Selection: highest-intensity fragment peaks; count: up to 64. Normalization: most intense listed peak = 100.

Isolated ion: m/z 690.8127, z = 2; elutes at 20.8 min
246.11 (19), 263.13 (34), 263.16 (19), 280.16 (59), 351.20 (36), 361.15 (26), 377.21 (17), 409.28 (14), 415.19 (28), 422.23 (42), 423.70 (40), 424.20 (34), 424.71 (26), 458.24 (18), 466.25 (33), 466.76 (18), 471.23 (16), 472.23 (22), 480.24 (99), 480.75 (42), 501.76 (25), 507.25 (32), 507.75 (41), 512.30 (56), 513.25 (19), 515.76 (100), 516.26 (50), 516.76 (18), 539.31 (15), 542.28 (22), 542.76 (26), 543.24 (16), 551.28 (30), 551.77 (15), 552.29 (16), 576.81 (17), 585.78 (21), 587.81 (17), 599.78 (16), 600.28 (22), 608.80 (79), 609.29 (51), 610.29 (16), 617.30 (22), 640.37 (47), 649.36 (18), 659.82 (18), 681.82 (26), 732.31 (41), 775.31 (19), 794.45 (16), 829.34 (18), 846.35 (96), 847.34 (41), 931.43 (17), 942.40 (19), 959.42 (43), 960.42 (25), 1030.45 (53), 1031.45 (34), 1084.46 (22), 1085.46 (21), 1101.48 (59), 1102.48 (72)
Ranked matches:
1) AC(cam)EKNENLAANF (99%)
Mods: carbamidomethylation on C2
Calculated mass: 1379.6140 Da
Precursor mass error: -2.3 ppm
Backbone bonds with an ion: 6 of 11
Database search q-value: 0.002
Precursor neutral mass: 1379.611 Da
Stretches of unproven order: A1-E3, K4-E6, N11-F12
Fragment annotation: 515.76 = b9++, 480.24 = b8++, 846.35 = b7+, 1101.48 = b10+, 280.16 = y2+, 1030.45 = b9+, 959.42 = b8+, 422.23 = y4+, 847.34 = b7+ iso1, 732.31 = b6+, 423.70 = b7++, 351.20 = y3+, 1031.45 = b9+ iso1, 551.28 = b10++, 361.15 = b3+, 681.82 = prec-H2O++, 960.42 = b8+ iso1, 472.23 = b4-NH3+, 1084.46 = b10-NH3+, 263.16 = y2-NH3+, 942.40 = b8-NH3+, 829.34 = b7-NH3+, 649.36 = y6+, 931.43 = a8+, 471.23 = b4-H2O+

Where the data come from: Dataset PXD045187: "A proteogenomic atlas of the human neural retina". Species of origin: Homo sapiens. Retina homogenised, reduced/alkylated, in-solution digestion with trypsin, chymotrypsin or LysC+AspN; Evosep One C18 (30 samples/day), timsTOF Pro 2, positive mode dda-PASEF. Conditions of this sample: material: neural retina; clinical group: healthy (no visual impairment). Digestion was done with chymotrypsin. Tandem mass spectra were obtained on timsTOF Pro 2. Low-resolution MS/MS; allow 0.5 m/z on fragment masses.